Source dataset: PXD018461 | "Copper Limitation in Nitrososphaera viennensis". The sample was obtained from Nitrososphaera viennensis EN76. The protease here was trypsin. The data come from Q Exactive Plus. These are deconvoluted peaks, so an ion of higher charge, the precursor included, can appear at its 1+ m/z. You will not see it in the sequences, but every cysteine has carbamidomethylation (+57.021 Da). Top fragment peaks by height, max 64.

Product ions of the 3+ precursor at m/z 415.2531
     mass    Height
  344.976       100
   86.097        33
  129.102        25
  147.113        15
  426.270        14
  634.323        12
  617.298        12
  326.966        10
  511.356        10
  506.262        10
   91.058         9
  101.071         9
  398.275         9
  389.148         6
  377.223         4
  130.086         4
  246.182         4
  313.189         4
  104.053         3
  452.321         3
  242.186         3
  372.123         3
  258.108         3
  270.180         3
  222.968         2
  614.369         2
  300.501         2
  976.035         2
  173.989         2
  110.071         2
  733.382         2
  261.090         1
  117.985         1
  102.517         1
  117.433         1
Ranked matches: {"IKGVLVQEMVK": "very high"}
Chemical formula: C56H102N14O15S | Calculated mass: 1242.7370 Da | Backbone bonds with an ion: 8 of 10 | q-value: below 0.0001 | From protein: Acetyl-CoA synthetase (ADP-forming) (NVIE_024650, A0A060HJJ1) | Position in protein: 574-584 | Taxon: Nitrososphaera viennensis | Measured neutral mass: 1242.737 Da | Order not shown by the fragments: I1-K2, G3-V4
Assignments: 147.113 y1 +K, 246.182 y2 +V, 377.223 y3 +M, 506.262 y4 +E, 634.323 y5 +Q, 733.382 y6 +V, 242.186 b2 +IK, 398.275 b4 +GV, 511.356 b5 +L, 129.102 y1-18, 130.086 y1-17, 617.298 y5-17, 270.180 GVL internal, 389.148 QEM internal, 86.097 imm. L/I, 101.071 imm. Q, 104.053 imm. M